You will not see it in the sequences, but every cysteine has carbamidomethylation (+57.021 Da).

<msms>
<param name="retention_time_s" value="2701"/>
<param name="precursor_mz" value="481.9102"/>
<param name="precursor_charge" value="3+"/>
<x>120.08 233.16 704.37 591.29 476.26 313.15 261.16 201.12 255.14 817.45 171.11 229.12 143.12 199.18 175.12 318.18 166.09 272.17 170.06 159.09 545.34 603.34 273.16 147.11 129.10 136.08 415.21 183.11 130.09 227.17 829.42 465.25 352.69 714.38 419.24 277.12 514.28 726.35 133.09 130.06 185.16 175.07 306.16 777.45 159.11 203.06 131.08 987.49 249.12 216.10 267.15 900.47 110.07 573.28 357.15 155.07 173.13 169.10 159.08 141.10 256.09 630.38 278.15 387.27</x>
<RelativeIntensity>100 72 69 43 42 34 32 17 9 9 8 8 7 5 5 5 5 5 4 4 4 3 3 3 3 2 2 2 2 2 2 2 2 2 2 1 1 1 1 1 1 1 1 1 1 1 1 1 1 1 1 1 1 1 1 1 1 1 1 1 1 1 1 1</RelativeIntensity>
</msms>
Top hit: DLIDSADSIVHMK (90%)
Mods: none | Elemental formula: C61H102N16O22S | Calculated monoisotopic mass: 1442.7075 Da | Error: +0.9 ppm | Matched intensity: 8% | Observed mass: 1442.709 Da
Assigned peaks: 110.07 -> imm(H), 129.10 -> y1-H2O, 130.09 -> y1-NH3, 147.11 -> y1, 201.12 -> a2, 229.12 -> b2, 278.15 -> y2, 415.21 -> y3, 514.28 -> y4, 714.38 -> y6, 829.42 -> y7, 900.47 -> y8, 987.49 -> y9

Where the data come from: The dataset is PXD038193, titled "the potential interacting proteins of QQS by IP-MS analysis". organism=Arabidopsis thaliana. Conditions of this sample: material: anthers; time: flower stage 12-15; genotype: QQS overexpression (35S:QQS-Flag); extract: anti-FLAG immunoprecipitation. The enzyme used for digestion was trypsin. MS instrument: LTQ | fragmentation: HCD.